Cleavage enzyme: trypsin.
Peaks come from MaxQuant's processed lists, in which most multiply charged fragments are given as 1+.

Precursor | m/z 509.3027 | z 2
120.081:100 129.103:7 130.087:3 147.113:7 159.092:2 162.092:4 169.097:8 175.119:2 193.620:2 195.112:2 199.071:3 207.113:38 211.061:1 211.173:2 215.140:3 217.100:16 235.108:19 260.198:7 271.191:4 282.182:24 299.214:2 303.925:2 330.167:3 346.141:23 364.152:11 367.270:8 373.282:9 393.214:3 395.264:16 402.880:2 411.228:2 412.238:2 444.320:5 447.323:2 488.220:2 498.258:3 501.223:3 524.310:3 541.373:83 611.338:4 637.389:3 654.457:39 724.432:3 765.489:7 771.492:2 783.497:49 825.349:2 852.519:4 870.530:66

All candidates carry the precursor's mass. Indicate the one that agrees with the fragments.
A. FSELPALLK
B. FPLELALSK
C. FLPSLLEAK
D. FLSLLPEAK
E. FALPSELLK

Final answer: A, FSELPALLK. How many b and y ions match? 11 for A, 2 for B, 2 for C, 2 for D and 4 for E.

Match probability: 99%
Ions assigned: 120.081 is immonium F; 129.103 is y1-18; 130.087 is y1-17; 147.113 is y1; 169.097 is internal PA; 207.113 is a2; 217.100 is b2-18; 235.108 is b2; 260.198 is y2; 271.191 is y5(2+); 282.182 is internal LPA; 330.167 is internal SEL; 346.141 is b3-18; 364.152 is b3; 373.282 is y3; 395.264 is internal LPAL; 411.228 is internal ELPA; 444.320 is y4; 541.373 is y5; 654.457 is y6; 765.489 is y7-18; 783.497 is y7; 852.519 is y8-18; 870.530 is y8